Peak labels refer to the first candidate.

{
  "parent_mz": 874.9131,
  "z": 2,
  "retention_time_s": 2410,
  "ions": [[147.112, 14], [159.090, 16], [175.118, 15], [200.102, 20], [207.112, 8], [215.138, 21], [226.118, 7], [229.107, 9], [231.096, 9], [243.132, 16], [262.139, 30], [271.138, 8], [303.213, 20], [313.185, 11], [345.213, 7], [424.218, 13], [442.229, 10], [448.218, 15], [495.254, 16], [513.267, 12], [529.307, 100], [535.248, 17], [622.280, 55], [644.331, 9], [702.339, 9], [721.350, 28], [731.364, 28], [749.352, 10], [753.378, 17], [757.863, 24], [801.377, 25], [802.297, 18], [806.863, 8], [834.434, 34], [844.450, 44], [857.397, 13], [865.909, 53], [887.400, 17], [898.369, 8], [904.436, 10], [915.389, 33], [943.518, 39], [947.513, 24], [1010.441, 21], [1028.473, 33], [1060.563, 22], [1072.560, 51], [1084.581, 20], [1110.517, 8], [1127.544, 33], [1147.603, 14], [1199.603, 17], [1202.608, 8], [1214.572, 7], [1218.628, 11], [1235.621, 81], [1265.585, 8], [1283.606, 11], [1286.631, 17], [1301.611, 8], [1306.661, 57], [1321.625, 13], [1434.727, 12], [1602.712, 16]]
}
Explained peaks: 147.112 = y1 +K; 262.139 = y2 +D; 448.218 = y3 +W; 535.248 = y4 +S; 622.280 = y5 +S; 721.350 = y6 +V; 834.434 = y7 +L; 947.513 = y8 +L; 1084.581 = y9 +H; 1199.603 = y10 +D; 1286.631 = y11 +S; 757.863 = y13(2+) +NN; 801.377 = y14(2+) +S; 915.389 = b8; 1028.473 = b9 +L; 1127.544 = b10 +V; 1214.572 = b11 +S; 1301.611 = b12 +S; 1602.712 = b14 +WD; 749.352 = y13-NH3(2+); 898.369 = b8-NH3; 1110.517 = b10-NH3; 1283.606 = b12-H2O; 207.112 = a2; 887.400 = a8; 865.909 = prec-H2O(2+); 159.090 = Imm-W
Putative peptide: FSNNSDHLLVSSWDK [very strong]
Modified residues: none
Monoisotopic mass: 1747.8166 Da
Precursor mass error: -2.8 ppm
Share of listed intensity explained: 43%
Precursor neutral mass: 1747.812 Da
Another precursor seems to contribute: ELAQAYEVLSDPEKR/2 at m/z 874.45, with 175.118 = y1; 243.132 = b2; 303.213 = y2; 442.229 = b4; 513.267 = b5; 529.307 = y4; 644.331 = y5; 731.364 = y6; 844.450 = y7; 904.436 = b8; 943.518 = y8; 1072.560 = y9; 1235.621 = y10; 1306.661 = y11

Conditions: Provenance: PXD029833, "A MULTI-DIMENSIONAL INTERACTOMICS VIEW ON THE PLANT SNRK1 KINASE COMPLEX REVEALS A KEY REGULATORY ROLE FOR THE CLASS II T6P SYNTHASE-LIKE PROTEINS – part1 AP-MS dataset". Derived from Arabidopsis thaliana. Enzymatic digestion was performed using trypsin.